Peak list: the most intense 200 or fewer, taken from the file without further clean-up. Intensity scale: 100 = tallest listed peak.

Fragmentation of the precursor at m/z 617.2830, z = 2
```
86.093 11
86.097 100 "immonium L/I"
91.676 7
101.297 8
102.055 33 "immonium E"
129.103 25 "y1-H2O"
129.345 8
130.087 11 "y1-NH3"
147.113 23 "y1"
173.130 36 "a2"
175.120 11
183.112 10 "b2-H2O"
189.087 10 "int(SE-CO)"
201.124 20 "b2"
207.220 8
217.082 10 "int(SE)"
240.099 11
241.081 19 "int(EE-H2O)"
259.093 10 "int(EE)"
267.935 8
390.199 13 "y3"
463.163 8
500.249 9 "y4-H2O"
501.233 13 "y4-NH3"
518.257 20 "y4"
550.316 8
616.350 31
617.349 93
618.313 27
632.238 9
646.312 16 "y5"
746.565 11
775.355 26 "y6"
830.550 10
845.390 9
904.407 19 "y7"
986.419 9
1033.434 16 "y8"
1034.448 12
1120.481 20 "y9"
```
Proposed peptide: LSEEEQQNEK, probability 99%
Elemental formula: C49H80N14O23
Calculated mass: 1232.5521 Da
Mass error: -0.5 ppm
Intensity explained: 60%
Bonds covered: 8 of 9
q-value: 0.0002
Neutral mass: 1232.551 Da

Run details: Proteins were subjected to digestion with trypsin. Acquired with HCD fragmentation.